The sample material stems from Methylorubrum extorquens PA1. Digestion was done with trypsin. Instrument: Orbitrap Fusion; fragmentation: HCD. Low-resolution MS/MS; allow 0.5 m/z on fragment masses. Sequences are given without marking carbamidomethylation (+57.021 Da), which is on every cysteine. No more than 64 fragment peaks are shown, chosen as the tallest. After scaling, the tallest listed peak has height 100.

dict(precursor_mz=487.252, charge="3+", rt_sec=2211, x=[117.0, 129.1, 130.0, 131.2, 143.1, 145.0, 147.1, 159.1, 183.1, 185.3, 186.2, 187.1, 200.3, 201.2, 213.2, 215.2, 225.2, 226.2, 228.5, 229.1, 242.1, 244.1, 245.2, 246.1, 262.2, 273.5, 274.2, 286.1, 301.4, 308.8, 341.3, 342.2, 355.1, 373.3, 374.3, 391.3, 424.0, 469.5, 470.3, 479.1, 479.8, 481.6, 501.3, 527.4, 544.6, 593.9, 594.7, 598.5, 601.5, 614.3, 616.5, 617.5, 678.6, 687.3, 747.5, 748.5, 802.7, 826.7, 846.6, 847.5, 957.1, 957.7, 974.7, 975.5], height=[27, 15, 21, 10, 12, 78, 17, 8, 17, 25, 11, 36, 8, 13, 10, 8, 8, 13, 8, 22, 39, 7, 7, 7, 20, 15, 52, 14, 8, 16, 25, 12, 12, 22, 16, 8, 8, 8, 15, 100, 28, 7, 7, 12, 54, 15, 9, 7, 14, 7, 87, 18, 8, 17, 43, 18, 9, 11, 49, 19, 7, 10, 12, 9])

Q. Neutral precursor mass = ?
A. 1458.734 Da. Working: subtract the proton mass 1.00728 from the m/z, then multiply by 3.

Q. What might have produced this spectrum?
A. SGEVIQVMPKEDK 99%

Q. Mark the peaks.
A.
129.1 y1-H2O
145.0 b2
147.1 y1
246.1 a3
262.2 y2
274.2 b3
308.8 y5^2
373.3 b4
391.3 y3
424.0 y7^2
481.6 p-H2O^3
501.3 y4-H2O
544.6 y9^2
593.9 y10^2
598.5 y5-H2O
614.3 b6
616.5 y5
617.5 y5 iso1
687.3 y12^2
747.5 y6
748.5 y6 iso1
846.6 y7
847.5 y7 iso1
974.7 y8
975.5 y8 iso1

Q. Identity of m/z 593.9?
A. That's y10^2 at m/z 593.9, in other words the last 10 residues (VIQVMPKEDK), charge 2+.

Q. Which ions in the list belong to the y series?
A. y1, y2, y3, y5, y6, y7, y8, y9, y10 and y12.

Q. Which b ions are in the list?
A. b2, b3, b4 and b6.